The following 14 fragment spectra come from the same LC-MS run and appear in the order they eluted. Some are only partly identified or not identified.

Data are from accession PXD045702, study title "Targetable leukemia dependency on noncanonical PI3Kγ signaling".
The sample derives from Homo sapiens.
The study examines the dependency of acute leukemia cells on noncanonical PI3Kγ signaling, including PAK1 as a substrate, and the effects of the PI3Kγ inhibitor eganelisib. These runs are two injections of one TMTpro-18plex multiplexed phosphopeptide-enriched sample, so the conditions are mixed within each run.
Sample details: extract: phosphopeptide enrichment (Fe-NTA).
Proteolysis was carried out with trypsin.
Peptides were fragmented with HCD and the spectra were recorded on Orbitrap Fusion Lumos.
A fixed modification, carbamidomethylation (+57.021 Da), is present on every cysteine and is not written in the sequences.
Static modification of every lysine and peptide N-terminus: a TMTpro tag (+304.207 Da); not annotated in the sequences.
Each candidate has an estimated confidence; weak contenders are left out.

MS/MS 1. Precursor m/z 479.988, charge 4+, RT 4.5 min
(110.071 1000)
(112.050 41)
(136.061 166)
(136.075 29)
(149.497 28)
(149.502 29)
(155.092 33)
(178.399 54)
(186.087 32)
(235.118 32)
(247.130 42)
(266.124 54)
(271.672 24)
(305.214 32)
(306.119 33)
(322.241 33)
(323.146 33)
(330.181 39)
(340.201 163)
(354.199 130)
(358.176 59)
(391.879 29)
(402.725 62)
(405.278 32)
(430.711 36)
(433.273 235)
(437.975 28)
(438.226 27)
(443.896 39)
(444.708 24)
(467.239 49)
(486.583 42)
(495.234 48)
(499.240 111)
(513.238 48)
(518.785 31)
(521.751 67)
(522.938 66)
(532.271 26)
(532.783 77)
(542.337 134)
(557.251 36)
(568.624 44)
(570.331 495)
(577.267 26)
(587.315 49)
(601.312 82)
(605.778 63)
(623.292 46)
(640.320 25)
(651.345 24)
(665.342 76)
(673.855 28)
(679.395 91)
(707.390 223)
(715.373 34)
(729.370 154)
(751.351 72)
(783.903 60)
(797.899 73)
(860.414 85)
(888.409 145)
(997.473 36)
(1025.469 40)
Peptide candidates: no reliable match

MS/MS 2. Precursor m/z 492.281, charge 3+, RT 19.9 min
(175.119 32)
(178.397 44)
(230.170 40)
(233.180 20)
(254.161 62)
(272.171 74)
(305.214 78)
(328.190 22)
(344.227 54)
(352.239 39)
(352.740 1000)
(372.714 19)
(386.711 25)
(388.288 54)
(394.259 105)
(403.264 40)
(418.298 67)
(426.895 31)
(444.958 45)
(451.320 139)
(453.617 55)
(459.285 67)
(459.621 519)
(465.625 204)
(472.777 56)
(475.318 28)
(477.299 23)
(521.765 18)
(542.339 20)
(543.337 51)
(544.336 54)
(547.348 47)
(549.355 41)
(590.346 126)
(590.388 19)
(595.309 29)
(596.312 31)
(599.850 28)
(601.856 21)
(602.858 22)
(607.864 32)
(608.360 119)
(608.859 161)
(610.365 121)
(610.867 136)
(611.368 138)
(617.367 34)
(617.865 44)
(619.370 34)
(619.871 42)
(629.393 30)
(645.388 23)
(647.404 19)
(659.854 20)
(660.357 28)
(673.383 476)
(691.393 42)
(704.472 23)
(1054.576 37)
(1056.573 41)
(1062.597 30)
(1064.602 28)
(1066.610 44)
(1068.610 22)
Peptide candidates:
* LGDT[Phospho]PRK: 35%
Fragment assignments:
mz,ion
254.161,internal PR
305.214,intact tag
344.227,y3-NH3^2+
352.740,y3^2+
394.259,y4-H3PO4^2+
418.298,b1
451.320,y1
459.621,parent-H3PO4^3+
475.318,b2
590.346,b3
590.388,y2-NH3
673.383,b4-H3PO4
704.472,y3

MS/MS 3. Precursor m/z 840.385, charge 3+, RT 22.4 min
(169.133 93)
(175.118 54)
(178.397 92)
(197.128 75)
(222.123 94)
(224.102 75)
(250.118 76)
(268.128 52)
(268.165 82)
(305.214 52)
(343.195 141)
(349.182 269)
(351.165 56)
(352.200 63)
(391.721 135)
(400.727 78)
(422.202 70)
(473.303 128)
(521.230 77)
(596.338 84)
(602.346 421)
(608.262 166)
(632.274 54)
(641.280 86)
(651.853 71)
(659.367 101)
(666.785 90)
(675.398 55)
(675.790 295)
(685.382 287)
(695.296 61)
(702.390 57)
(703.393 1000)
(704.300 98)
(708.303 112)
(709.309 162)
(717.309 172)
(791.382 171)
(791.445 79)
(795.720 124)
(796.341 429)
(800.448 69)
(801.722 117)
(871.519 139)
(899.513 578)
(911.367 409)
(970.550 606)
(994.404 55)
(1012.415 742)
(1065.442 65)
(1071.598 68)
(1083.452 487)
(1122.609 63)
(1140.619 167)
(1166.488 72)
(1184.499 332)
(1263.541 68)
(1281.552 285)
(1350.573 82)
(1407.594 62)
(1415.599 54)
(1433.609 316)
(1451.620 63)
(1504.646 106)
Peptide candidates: unidentified

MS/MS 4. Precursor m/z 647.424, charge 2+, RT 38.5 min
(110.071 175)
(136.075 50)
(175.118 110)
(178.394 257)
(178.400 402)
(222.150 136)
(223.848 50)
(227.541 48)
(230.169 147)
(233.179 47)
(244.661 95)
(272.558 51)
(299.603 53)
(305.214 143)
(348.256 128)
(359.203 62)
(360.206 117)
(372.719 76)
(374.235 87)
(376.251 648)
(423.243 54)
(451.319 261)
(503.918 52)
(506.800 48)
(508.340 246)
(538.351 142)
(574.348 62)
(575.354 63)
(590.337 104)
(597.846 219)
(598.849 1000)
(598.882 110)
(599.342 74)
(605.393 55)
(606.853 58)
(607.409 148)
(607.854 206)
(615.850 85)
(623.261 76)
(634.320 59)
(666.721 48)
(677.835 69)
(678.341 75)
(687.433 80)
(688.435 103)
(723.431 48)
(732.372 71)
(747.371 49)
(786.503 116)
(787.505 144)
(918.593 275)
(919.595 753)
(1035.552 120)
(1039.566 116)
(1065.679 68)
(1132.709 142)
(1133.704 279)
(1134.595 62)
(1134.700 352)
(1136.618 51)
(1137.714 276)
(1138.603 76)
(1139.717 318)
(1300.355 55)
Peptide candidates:
* APTIVGK: 65%
Fragment assignments:
mz,ion
305.214,intact tag
348.256,a1
376.251,b1
451.319,y1
508.340,y2
574.348,b3
607.409,y3
687.433,b4
786.503,b5
918.593,y6

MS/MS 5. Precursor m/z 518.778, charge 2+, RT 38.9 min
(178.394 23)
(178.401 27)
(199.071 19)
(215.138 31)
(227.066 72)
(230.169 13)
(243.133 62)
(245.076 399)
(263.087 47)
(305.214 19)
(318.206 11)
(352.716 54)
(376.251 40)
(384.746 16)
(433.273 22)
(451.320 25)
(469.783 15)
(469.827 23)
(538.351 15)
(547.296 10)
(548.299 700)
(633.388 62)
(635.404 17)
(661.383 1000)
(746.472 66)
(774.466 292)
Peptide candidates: unassigned

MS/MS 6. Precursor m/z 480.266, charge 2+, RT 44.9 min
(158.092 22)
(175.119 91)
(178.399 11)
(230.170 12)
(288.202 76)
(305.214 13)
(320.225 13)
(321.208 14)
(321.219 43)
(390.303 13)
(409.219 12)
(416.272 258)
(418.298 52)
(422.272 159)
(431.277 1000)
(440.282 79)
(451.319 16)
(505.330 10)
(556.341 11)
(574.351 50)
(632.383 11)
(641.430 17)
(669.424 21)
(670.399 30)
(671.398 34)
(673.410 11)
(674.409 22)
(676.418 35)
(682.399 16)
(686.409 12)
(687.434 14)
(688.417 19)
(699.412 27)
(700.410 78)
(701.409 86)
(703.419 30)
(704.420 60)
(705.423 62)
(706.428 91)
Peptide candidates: no confident match

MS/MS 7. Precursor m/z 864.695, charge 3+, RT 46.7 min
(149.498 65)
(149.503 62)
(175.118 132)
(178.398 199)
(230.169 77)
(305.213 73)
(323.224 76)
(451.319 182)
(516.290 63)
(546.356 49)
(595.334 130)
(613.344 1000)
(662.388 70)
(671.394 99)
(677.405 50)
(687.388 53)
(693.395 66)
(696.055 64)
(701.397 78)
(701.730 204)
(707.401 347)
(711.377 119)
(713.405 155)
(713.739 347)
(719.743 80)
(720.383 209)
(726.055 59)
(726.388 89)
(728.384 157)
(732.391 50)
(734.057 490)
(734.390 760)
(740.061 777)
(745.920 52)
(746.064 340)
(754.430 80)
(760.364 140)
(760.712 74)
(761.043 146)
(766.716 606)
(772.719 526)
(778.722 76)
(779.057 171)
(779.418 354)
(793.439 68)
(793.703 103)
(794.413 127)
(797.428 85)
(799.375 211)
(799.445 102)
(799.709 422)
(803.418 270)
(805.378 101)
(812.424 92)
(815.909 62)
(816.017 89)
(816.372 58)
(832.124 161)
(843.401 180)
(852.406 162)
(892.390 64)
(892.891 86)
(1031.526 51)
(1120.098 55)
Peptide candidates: unassigned

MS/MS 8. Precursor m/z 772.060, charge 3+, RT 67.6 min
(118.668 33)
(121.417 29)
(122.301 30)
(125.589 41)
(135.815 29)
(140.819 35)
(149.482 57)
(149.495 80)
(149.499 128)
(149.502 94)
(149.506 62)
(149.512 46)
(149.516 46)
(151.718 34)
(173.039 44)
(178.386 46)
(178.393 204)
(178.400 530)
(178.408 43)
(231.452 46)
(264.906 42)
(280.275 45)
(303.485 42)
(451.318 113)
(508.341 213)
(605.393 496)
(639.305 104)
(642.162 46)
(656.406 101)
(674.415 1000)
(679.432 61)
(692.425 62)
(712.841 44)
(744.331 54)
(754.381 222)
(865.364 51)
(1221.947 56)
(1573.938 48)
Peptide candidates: none found

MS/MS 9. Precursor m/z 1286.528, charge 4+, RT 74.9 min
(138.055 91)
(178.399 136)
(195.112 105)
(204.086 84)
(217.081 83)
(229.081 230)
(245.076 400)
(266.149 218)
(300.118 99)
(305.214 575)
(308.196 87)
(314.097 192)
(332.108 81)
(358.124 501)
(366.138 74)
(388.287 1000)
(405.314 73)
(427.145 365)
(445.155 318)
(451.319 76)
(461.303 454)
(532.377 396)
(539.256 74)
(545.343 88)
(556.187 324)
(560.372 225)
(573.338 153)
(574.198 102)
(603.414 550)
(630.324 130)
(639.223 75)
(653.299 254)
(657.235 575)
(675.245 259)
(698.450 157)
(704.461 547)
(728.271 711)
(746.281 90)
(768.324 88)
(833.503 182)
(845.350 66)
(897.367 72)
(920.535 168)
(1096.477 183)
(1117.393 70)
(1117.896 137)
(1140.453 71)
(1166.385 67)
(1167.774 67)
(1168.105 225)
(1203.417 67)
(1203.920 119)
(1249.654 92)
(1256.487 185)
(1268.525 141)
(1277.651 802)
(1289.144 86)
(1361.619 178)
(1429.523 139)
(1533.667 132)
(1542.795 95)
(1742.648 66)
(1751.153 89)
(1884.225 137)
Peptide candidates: not identified

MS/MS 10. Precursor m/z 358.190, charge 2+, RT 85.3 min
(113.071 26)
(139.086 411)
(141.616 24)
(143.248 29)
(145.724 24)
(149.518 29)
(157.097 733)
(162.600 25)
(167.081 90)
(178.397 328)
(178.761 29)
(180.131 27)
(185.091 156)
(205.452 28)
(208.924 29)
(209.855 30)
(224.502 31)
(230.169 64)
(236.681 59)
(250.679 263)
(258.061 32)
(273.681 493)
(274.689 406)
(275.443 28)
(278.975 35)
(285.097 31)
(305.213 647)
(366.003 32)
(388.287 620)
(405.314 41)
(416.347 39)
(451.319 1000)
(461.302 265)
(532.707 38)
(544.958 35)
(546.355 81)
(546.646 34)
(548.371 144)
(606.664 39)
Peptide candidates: unidentified

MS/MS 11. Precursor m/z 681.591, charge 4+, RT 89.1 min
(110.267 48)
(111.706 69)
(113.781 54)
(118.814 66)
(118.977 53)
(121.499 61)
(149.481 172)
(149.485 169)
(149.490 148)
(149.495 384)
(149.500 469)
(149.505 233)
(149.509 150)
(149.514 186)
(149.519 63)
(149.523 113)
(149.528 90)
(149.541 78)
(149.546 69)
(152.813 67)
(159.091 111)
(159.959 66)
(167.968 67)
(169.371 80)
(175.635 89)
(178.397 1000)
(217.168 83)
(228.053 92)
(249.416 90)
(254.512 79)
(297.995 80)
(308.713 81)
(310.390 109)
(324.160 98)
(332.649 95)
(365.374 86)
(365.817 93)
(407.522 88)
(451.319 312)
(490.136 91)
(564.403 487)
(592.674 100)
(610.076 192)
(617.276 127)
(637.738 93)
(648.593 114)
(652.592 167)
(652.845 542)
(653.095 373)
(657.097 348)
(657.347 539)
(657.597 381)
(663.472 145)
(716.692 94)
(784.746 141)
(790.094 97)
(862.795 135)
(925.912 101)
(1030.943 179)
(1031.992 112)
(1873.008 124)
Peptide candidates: no peptide assigned

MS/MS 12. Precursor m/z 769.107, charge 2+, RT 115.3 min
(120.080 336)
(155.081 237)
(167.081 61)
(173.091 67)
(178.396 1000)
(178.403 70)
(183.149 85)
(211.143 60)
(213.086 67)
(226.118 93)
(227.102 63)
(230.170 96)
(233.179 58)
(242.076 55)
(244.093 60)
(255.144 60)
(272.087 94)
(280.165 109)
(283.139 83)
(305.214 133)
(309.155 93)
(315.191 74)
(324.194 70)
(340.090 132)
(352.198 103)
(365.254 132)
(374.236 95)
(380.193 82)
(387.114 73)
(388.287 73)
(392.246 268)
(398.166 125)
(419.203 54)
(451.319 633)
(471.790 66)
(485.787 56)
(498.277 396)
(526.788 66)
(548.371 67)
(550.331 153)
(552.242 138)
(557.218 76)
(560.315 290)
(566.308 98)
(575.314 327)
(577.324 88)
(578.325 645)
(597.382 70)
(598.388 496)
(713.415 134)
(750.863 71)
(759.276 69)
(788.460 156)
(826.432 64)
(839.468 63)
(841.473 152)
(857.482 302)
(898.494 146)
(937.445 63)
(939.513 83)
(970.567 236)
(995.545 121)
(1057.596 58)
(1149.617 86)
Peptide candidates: none found

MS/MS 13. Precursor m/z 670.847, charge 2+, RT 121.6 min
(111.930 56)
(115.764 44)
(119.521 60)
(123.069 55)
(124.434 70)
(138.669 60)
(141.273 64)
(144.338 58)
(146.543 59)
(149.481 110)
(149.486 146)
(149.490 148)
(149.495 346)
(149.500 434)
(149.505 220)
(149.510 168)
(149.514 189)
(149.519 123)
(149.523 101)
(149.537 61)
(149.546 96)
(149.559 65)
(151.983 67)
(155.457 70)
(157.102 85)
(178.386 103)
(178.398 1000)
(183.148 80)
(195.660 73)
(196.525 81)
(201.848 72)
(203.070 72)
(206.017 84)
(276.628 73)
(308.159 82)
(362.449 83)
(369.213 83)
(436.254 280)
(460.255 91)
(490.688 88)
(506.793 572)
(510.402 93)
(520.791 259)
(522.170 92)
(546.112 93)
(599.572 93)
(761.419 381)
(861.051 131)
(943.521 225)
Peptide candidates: unassigned

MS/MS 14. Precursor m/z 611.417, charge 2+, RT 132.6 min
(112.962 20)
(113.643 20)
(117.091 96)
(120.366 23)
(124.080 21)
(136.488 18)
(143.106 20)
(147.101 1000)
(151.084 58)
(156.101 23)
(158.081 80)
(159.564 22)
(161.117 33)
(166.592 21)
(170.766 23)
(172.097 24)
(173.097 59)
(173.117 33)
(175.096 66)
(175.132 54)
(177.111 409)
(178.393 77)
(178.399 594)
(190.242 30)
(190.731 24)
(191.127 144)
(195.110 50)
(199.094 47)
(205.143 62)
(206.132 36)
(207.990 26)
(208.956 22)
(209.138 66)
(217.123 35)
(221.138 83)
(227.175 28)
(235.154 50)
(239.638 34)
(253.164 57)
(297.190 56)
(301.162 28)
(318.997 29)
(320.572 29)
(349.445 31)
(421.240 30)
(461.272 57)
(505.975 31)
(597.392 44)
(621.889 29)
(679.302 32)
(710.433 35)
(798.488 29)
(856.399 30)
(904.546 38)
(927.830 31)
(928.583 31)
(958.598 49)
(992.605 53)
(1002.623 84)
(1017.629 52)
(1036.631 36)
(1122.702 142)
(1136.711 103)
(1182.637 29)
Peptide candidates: unknown